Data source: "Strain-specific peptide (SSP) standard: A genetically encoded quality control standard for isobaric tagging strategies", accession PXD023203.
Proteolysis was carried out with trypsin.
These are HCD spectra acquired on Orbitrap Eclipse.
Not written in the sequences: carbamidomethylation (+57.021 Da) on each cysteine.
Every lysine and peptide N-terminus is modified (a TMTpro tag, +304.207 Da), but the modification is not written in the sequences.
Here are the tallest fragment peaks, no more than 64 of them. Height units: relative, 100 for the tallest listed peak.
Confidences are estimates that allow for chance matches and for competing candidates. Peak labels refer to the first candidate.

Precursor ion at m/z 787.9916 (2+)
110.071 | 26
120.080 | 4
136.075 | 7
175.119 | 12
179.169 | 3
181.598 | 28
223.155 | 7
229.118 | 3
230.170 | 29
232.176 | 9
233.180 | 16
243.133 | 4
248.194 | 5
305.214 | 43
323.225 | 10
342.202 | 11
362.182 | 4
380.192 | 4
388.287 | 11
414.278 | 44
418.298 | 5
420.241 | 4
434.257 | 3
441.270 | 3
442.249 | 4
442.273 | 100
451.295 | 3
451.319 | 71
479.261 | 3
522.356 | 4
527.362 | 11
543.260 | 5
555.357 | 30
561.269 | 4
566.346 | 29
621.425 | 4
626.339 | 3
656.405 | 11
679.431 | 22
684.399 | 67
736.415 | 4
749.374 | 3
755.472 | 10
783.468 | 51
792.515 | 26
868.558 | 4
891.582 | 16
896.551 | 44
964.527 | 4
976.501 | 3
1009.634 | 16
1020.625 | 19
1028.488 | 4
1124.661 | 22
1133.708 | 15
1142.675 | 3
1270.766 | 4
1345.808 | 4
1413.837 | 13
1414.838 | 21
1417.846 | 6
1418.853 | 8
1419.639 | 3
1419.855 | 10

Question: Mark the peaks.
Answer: y1 = 451.319, y2 = 566.346, y3 = 679.431, y4 = 792.515, y5 = 891.582, y6 = 1020.625, y7 = 1133.708, b1 = 442.273, b2 = 555.357, b3 = 684.399, b4 = 783.468, b5 = 896.551, b6 = 1009.634, b7 = 1124.661, a1 = 414.278, a2 = 527.362, a3 = 656.405, a4 = 755.472, a5 = 868.558, int(EV) = 229.118, int(IE) = 243.133, int(IEV) = 342.202, int(VLID) = 441.270, imm(H) = 110.071, intact tag = 305.214

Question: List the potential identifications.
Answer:
* HIEVLIDK (prob. 99%)

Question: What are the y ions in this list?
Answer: y1, y2, y3, y4, y5, y6 and y7.

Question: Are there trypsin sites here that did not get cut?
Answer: No site was missed.

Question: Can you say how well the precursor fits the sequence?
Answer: The mass error is -0.1 ppm, as the calculated m/z is 787.9917.

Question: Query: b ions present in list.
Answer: b1, b2, b3, b4, b5, b6 and b7.